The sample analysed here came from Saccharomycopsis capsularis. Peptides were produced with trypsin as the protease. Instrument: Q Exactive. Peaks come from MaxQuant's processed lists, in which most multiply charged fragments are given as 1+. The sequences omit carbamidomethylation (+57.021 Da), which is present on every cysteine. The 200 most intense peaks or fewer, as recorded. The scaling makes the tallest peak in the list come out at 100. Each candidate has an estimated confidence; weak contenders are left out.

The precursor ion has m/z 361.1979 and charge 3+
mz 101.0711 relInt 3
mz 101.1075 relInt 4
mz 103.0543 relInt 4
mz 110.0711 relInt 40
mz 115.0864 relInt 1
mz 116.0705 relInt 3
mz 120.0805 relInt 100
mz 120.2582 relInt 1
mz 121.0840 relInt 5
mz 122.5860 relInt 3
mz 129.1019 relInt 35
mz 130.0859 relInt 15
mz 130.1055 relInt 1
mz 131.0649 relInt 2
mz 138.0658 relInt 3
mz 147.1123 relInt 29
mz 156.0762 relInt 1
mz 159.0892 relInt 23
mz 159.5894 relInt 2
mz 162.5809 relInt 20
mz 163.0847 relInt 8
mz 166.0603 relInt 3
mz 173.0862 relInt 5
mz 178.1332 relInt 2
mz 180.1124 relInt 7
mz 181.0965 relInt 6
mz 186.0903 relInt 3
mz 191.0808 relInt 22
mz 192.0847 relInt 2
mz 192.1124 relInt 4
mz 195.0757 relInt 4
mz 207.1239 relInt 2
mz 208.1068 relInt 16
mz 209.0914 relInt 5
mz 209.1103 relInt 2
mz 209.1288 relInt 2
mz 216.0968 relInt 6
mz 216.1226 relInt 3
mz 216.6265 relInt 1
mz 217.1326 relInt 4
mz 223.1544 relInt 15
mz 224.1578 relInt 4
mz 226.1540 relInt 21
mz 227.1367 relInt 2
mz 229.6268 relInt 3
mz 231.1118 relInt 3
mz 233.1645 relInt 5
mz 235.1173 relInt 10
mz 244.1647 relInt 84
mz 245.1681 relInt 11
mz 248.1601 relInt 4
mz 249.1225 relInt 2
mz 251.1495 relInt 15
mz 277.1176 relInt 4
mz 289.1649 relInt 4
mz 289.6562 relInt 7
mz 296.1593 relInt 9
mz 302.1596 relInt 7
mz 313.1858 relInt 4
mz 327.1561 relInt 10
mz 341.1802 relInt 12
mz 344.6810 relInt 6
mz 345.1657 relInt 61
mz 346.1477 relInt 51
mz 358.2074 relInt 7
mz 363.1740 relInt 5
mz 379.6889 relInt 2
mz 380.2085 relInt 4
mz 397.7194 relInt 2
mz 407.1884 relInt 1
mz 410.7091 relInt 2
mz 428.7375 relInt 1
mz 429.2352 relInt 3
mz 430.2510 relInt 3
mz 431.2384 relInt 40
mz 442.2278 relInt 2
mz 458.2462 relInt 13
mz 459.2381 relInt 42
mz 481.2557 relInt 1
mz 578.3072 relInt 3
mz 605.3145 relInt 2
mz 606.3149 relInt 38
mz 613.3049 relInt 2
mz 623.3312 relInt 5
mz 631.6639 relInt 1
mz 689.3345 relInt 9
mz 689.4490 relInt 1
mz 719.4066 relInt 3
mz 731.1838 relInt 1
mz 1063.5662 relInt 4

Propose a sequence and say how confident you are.
QPHIFTNPK
ID confidence: 99%
Next best: nothing close

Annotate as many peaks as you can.
ion	m/z
a1	101.0711
immonium K	101.1075
immonium H	110.0711
immonium F	120.0805
immonium F M+1	121.0840
y2^2	122.5860
y1-H2O	129.1019
y1-NH3	130.0859
y1-H2O M+1	130.1055
y1	147.1123
b3-H2O^2	173.0862
PH-CO internal	207.1239
b2-H2O	208.1068
b2-NH3	209.0914
b2-H2O M+1	209.1103
TN internal	216.0968
HI-CO internal	223.1544
HI-CO internal M+1	224.1578
y2-H2O	226.1540
y2-NH3	227.1367
b4-H2O^2	229.6268
FT-H2O internal	231.1118
PH internal	235.1173
y2	244.1647
y2 M+1	245.1681
FT internal	249.1225
HI internal	251.1495
y3-NH3	341.1802
b3-H2O	345.1657
b3-NH3	346.1477
y3	358.2074
b3	363.1740
b7-H2O^2	410.7091
y7^2	428.7375
y4-NH3	442.2278
b4-H2O	458.2462
b4-NH3	459.2381
b5-H2O	605.3145
b5	623.3312
y6	719.4066